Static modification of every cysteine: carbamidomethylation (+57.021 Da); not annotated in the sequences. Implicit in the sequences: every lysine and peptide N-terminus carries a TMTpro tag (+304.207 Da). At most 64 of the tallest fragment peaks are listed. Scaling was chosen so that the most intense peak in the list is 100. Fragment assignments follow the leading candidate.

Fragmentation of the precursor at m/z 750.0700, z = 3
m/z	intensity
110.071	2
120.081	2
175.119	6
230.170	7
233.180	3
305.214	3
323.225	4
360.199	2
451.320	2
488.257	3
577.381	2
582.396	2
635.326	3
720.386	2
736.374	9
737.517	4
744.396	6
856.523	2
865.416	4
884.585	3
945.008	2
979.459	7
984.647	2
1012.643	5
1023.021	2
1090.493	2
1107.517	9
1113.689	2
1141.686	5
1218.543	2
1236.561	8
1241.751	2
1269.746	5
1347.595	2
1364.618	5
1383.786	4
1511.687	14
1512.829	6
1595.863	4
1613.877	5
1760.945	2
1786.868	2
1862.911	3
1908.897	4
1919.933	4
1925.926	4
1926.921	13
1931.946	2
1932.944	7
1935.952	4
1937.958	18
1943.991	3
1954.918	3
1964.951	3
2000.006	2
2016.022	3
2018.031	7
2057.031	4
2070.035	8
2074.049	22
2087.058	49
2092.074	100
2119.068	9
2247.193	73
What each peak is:
mz,ion
175.119,y1+ +R
360.199,y3+ +AN
488.257,y4+ +Q
635.326,y5+ +F
736.374,y6+ +T
865.416,y7+ +E
979.459,y8+ +N
1107.517,y9+ +Q
1236.561,y10+ +E
1364.618,y11+ +Q
1511.687,y12+ +F
737.517,b1+ +K
884.585,b2+ +F
1012.643,b3+ +Q
1141.686,b4+ +E
1269.746,b5+ +Q
1383.786,b6+ +N
1512.829,b7+ +E
1613.877,b8+ +T
1760.945,b9+ +F
945.008,b10++ +Q
1090.493,y9-NH3+
1218.543,y10-H2O+
1347.595,y11-NH3+
1595.863,b8-H2O+
984.647,a3+
1113.689,a4+
1241.751,a5+
744.396,parent-NH3+++
120.081,F immonium
305.214,intact tag
Candidates: {"KFQEQNETFQANR": "99%"}
Molecular formula: C86[13C]14H156N24[15N]4O30
Error: -0.5 ppm
Protein: Golgin subfamily A member 1 (Golga1, A6JEW1)
Protein's organism: Rattus norvegicus
Order not fixed by the main ion series: A11-N12

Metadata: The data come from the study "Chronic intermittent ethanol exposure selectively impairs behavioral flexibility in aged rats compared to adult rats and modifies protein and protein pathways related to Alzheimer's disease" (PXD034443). The sample analysed here came from Rattus norvegicus. Sample conditions: material: hippocampus; time: young adult (8 weeks old at start); tmt mix: ethanol gavage and water gavage rats; fraction: 6. The enzyme used for digestion was trypsin. Data acquired on Q Exactive HF.